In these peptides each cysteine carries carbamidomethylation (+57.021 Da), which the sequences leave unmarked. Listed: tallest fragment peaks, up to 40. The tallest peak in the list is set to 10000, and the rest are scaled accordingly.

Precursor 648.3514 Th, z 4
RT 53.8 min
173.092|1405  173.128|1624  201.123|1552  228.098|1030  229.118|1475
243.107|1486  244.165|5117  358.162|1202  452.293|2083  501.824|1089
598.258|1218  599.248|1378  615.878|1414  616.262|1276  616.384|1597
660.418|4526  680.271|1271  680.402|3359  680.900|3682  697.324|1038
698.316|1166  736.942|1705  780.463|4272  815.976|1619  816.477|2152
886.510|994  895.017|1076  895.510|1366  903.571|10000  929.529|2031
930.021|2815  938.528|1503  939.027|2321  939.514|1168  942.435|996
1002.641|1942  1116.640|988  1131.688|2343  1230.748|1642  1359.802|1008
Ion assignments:
173.092  b2
173.128  internal-SL-28
201.123  internal-SL
229.118  internal-EV
243.107  internal-NQ
244.165  y2
358.162  internal-EVE
452.293  y8^2+
501.824  y9^2+
598.258  b7-18
599.248  b7-17
615.878  y11^2+
616.262  b7
616.384  y11^2+ M+1
660.418  internal-PAKIHL
680.402  y12^2+
680.900  y12^2+ M+1
697.324  b8-18
698.316  b8-17
736.942  y13^2+
780.463  y14^2+
815.976  y15^2+
816.477  y15^2+ M+1
886.510  y17-17^2+
895.017  y17^2+
903.571  y8
929.529  y18-18^2+
930.021  y18-17^2+
938.528  y18^2+
939.027  y18^2+ M+1
942.435  b11-18
1002.641  y9
1131.688  y10
1230.748  y11
1359.802  y12
Proposed peptide: ATNQGGSVSGTASLEVEVPAKIHLPK [confident]
Chemical formula: C112H188N32O38
Precursor error: +0.1 ppm
Matched intensity: 93%
Bonds covered: 13 of 25
Source protein: Titin (Ttn, A2ASS6)
Organism: Mus musculus
Precursor neutral mass: 2589.376 Da
Stretches of unproven order: A1-T2, N3-S7, G10-T11, P19-L24, P25-K26

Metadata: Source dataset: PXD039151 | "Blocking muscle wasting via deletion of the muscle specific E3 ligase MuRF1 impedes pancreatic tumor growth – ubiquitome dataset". Source species: Mus musculus. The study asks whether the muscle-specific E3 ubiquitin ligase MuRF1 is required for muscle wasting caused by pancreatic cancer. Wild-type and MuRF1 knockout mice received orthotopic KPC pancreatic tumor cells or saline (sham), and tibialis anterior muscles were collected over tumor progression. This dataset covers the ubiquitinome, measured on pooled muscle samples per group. Digestion was done with trypsin. Spectra were acquired by HCD fragmentation; the instrument was Orbitrap Fusion Lumos.